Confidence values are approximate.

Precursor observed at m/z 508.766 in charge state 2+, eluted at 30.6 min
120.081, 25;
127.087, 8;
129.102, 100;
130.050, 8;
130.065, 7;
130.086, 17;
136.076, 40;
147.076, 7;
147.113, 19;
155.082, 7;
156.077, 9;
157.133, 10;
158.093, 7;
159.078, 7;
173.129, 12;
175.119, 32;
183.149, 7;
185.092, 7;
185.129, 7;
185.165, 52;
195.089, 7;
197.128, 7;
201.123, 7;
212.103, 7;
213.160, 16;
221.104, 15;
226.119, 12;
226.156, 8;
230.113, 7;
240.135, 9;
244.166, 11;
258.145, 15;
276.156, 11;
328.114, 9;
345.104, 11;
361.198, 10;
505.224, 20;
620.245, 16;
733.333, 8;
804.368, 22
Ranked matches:
1. VIAIDGGDEK: confident, 99%
Mods: none | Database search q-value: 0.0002 | Measured neutral mass: 1015.517 Da
Fragment assignments: {"129.102": "y1-H2O", "130.086": "y1-NH3", "147.113": "y1", "185.165": "a2", "213.160": "b2", "258.145": "y2-H2O", "276.156": "y2", "345.104": "internal DGGD", "505.224": "y5", "620.245": "y6", "733.333": "y7", "804.368": "y8"}

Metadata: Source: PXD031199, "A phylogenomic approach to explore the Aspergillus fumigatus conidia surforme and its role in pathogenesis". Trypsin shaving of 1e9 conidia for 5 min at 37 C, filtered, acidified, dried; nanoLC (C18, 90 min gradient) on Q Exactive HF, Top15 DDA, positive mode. The sample: material: conidial surface peptides (trypsin shaving); medium: potato dextrose agar. Proteins were proteolysed with trypsin. MS/MS acquired on Q Exactive HF.